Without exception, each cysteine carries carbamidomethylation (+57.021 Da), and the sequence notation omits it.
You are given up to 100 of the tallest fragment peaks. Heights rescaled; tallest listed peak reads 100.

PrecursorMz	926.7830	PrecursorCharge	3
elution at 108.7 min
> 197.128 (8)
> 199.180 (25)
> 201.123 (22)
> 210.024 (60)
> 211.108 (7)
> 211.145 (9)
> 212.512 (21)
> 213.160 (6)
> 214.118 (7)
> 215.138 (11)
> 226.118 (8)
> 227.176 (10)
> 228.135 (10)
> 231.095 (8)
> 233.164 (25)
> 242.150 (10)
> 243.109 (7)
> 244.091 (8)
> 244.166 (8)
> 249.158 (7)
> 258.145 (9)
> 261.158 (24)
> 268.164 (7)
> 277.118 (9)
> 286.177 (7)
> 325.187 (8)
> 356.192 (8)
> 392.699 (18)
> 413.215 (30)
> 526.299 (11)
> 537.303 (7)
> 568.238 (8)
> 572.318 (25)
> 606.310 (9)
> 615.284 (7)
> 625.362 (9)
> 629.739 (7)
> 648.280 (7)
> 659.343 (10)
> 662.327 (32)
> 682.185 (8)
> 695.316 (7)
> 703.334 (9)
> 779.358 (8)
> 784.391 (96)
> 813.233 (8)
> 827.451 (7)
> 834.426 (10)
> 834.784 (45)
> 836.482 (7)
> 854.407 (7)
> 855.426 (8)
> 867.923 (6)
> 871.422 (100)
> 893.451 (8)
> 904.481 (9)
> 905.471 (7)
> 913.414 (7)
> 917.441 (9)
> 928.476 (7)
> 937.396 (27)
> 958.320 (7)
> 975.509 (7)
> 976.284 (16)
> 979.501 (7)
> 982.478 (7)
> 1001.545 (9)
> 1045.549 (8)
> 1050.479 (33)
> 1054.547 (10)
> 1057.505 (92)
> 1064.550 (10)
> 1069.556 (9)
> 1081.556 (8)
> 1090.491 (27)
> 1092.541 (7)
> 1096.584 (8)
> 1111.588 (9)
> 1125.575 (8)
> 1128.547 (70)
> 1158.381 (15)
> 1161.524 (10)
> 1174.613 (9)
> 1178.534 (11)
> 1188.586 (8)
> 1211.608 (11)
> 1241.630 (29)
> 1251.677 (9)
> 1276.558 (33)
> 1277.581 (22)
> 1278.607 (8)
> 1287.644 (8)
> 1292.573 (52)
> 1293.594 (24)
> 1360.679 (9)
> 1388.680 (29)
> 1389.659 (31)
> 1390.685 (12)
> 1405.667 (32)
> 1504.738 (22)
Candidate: LDSQNAQGFEWLFLAWSPDNSPVR with an M+1 precursor, probability 90%
Modified residues: none
Formula: C127H181N33O38
Theoretical neutral mass: 2776.3245 Da
Precursor neutral mass: 2777.327 Da (M+1 peak)
Order taken from the database: L1-G8, F9-E10, P18-D19, N20-R24
Annotated peaks: [(201.123, "a2"), (211.108, "b2-H2O"), (392.699, "y7^2"), (572.318, "y5"), (784.391, "y7"), (854.407, "y8-NH3"), (871.422, "y8"), (982.478, "y16^2"), (1057.505, "y9"), (1090.491, "b10"), (1128.547, "y10"), (1241.630, "y11"), (1276.558, "b11"), (1388.680, "y12"), (1389.659, "b12")]

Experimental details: The sample originates from Homo sapiens. Conditions of this sample: material: lung tissue; clinical group: adjacent non-malignant lung tissue; method: nanoLC-MS/MS, Q Exactive Plus, data-dependent, label-free. Enzymatic digestion was performed using trypsin. Fragmentation method: HCD.